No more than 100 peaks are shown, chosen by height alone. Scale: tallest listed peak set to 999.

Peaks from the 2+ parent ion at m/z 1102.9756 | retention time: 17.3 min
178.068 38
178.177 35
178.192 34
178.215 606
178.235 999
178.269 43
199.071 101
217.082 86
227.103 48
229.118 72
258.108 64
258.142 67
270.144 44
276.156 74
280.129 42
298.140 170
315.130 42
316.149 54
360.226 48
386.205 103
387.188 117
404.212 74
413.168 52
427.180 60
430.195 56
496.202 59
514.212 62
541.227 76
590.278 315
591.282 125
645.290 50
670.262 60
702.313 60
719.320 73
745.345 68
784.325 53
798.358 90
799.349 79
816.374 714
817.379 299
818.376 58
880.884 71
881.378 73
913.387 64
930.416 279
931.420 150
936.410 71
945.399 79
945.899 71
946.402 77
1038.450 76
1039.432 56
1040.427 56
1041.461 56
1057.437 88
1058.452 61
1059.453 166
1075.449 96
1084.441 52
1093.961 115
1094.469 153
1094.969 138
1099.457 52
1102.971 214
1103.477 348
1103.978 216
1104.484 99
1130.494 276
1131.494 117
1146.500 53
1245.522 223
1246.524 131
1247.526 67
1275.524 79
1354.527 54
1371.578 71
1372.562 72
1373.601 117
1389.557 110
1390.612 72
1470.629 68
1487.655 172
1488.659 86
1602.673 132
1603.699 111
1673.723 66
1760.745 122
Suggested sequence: ESVESADNKDAENPEGEQEK
Reliability: 0.99
PTMs: none | Calculated monoisotopic mass: 2203.9353 Da | Explained intensity: 74% | Cleavages seen: 17 of 19
Explained peaks: 199.071 b2-18, 217.082 b2, 227.103 int. PE, 229.118 int. VE, 258.108 int. EQ, 258.142 y2-18, 276.156 y2, 298.140 b3-18, 315.130 int. AEN, 316.149 b3, 386.205 y3-18, 387.188 y3-17, 404.212 y3, 413.168 int. PEGE, 427.180 b4-18, 514.212 b5-18, 541.227 int. PEGEQ, 590.278 y5, 591.282 y5 isotope, 670.262 int. PEGEQE, 719.320 y6, 798.358 y7-18, 799.349 y7-17, 816.374 y7, 817.379 y7 isotope, 818.376 y7 2nd isotope, 880.884 y16^2+, 881.378 y16^2+ isotope, 913.387 y8-17, 930.416 y8, 931.420 y8 isotope, 936.410 y17-18^2+, 945.399 y17^2+, 945.899 y17^2+ isotope, 946.402 y17^2+ 2nd isotope, 1038.450 y19^2+, 1041.461 y9-18, 1057.437 b10-18, 1059.453 y9, 1075.449 b10, 1093.961 prec-18^2+, 1094.469 prec-18^2+ isotope, 1094.969 prec-18^2+ 2nd isotope, 1102.971 prec^2+, 1103.477 prec^2+ isotope, 1103.978 prec^2+ 2nd isotope, 1104.484 prec^2+ 3rd isotope, 1130.494 y10, 1131.494 y10 isotope, 1146.500 b11, 1245.522 y11, 1246.524 y11 isotope, 1247.526 y11 2nd isotope, 1275.524 b12, 1371.578 b13-18, 1372.562 b13-17, 1373.601 y12, 1389.557 b13, 1470.629 y13-17, 1487.655 y13, 1488.659 y13 isotope, 1602.673 y14, 1673.723 y15, 1760.745 y16

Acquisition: This sample is of Arabidopsis thaliana origin. Co-immunoprecipitation of epitope-tagged ASF1 from young inflorescences; urea digestion with Lys-C and trypsin; C18 desalting; 140 min nano-LC gradient on an in-house ReproSil C18 column; Orbitrap Fusion/Lumos MS/MS. Recorded for this sample: strain: Col-0; method: IP-MS, 140 min gradient, Orbitrap. Digestion was done with trypsin. Precursor fragmentation: HCD.